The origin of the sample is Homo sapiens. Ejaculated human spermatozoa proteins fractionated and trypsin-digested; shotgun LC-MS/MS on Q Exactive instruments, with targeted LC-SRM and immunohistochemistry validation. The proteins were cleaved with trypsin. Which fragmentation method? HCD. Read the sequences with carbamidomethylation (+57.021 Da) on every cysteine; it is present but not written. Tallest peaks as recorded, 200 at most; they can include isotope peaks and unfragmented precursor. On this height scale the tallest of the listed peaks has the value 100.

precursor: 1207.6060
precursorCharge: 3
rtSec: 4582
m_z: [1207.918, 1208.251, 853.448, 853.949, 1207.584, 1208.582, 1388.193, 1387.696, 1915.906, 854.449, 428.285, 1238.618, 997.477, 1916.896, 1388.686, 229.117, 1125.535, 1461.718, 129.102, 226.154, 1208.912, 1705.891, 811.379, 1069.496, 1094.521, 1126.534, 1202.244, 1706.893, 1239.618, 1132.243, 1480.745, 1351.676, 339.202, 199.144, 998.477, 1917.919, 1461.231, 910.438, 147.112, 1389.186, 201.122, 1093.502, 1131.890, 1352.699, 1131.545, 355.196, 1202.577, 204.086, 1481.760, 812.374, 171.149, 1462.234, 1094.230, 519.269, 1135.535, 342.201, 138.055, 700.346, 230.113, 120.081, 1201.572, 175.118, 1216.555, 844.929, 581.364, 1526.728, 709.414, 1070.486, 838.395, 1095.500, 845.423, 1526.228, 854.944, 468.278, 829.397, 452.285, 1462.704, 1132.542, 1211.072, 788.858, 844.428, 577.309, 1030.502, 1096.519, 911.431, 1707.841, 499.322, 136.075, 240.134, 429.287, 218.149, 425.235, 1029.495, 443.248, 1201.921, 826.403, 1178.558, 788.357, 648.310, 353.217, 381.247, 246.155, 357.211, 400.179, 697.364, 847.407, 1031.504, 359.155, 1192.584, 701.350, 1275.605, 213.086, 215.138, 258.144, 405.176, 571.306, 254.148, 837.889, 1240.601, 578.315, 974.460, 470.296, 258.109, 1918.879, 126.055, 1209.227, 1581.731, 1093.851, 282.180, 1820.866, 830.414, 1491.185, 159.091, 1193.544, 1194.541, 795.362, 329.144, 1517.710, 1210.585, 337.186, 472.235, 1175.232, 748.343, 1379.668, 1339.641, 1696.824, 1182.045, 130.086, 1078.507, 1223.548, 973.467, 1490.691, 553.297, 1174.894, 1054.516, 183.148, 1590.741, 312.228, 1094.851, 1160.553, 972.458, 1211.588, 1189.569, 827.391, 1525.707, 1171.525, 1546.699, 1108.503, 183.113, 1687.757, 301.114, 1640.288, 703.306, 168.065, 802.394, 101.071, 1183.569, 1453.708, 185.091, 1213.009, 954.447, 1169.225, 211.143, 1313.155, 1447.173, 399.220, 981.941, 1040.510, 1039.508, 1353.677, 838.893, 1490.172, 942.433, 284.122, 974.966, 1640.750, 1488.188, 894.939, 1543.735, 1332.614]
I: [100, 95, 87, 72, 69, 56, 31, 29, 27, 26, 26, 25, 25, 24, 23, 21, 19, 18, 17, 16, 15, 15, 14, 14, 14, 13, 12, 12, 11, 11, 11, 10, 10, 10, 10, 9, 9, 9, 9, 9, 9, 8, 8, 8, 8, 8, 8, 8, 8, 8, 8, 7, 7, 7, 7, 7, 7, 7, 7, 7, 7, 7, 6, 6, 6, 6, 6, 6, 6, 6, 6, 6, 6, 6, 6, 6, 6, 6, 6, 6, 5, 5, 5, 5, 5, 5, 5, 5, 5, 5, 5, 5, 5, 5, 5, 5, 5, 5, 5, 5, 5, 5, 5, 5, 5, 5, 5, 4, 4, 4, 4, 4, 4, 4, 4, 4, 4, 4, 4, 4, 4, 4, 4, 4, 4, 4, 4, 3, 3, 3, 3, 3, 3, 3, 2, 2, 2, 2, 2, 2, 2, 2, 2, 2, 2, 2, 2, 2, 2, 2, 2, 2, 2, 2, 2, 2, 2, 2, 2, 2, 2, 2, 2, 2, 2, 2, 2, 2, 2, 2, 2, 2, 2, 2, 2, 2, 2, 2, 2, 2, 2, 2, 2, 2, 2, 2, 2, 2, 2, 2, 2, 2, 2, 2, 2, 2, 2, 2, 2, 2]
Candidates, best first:
1. VELTQEFPKEGWVEQDPKEILQSVYECIAR (prob. 99%)
Molecular formula: C162H250N40O52S
Calculated mass: 3619.7868 Da
Share of listed intensity explained: 45%
Bonds covered: 20 of 29
Source protein: Glycerol kinase 2 (GK2, Q14410)
Residues whose order the peaks leave open: V1-E2, P8-E10, G11-V13, E14-D16, P17-K18, C27-I28
Fragment assignments:
101.071,immonium Q
120.081,immonium F
136.075,immonium Y
159.091,immonium W
175.118,y1
185.091,internal-DP-CO
201.122,a2
213.086,internal-DP
215.138,internal-LT
226.154,internal-PK
229.117,b2
230.113,internal-TQ
240.134,internal-KE-H2O
246.155,y2
258.109,internal-QE
258.144,internal-KE
337.186,internal-PKE-H2O
342.201,b3
355.196,internal-PKE
359.155,internal-TQE
405.176,internal-QEF
425.235,b4-H2O
443.248,b4
468.278,internal-PKEI
472.235,internal-ELTQ
519.269,y4
553.297,b5-H2O
571.306,b5
581.364,internal-PKEIL
648.310,y5
697.364,internal-PKEGWV
700.346,b6
701.350,b6 iso1
811.379,y6
829.397,b7-H2O
844.929,y14-NH3(2+)
847.407,b7
853.448,y14(2+)
853.949,y14(2+) iso1
854.449,y14(2+) iso2
854.944,y14(2+) iso3
910.438,y7
997.477,y8
998.477,y8 iso1
1030.502,y17-H2O(2+)
1039.508,y17(2+)
1108.503,y9-NH3
1125.535,y9
1126.534,y9 iso1
1135.535,b19(2+)
1183.569,b20-NH3(2+)
1201.572,y20-H2O(2+)
1201.921,parent-NH3(3+)
1210.585,y20(2+)
1238.618,y10
1239.618,y10 iso1
1240.601,b11-H2O
1387.696,y23(2+)
1388.193,y23(2+) iso1
1388.686,y23(2+) iso2
1389.186,y23(2+) iso3
1461.231,y24(2+)
1480.745,y12
1481.760,y12 iso1
1640.288,y27(2+)
1696.824,y28(2+)
1705.891,y14
1706.893,y14 iso1
1915.906,b16
1916.896,b16 iso1